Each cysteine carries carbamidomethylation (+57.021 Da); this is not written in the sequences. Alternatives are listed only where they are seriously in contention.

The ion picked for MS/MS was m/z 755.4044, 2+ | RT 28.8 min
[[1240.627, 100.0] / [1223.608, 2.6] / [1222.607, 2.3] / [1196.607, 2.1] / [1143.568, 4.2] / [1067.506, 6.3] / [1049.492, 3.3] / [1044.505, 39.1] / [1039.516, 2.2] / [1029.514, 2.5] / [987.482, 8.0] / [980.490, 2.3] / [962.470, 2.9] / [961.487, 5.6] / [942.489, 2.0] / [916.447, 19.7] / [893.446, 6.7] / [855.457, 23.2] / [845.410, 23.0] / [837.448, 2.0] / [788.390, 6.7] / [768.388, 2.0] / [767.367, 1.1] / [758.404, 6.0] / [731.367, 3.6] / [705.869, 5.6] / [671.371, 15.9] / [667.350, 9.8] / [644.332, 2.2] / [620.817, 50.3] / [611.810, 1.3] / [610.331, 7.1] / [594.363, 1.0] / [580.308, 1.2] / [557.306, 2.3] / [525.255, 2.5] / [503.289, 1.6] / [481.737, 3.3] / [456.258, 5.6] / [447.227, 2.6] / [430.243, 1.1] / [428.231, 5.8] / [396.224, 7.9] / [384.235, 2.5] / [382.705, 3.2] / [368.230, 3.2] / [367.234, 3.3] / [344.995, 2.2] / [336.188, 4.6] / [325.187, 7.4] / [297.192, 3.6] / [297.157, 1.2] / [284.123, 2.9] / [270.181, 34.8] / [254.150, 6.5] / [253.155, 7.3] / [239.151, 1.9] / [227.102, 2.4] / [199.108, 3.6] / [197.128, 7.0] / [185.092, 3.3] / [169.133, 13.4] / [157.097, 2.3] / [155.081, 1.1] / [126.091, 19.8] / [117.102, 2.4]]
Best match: [Acetyl]-VKPVGAAGGSSTPSPR
Confidence in the match: 90%
Lower-ranked matches: VK[Acetyl]PVGAAGGSSTPSPR (5%)
Same sequence; the site is what is uncertain.
Chemical formula: C64H108N20O22 | Calculated mass: 1508.7947 Da | Protein match: Killer cell lectin-like receptor subfamily G member 2 (KLRG2, A4D1S0) | Protein positions: 130-145 | Species: Homo sapiens | Residues the ladder does not order: V1-K2, P13-R16
Marked peaks for the leading candidate: 456.258 [y4], 557.306 [y5], 644.332 [y6], 731.367 [y7], 788.390 [y8], 845.410 [y9], 916.447 [y10], 987.482 [y11], 1044.505 [y12], 1143.568 [y13], 1240.627 [y14], 620.817 [y14 2+], 270.181 [b2], 367.234 [b3], 594.363 [b6], 1222.607 [y14-H2O], 1223.608 [y14-NH3], 611.810 [y14-H2O 2+], 253.155 [b2-NH3], 157.097 [int. VG], 169.133 [int. PV-CO], 185.092 [int. PS], 197.128 [int. PV], 199.108 [int. TP], 254.150 [int. PVG], 325.187 [int. PVGA], 396.224 [int. PVGAA]

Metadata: The sample originates from Homo sapiens. The peptides result from digestion with trypsin. Precursors were fragmented using HCD.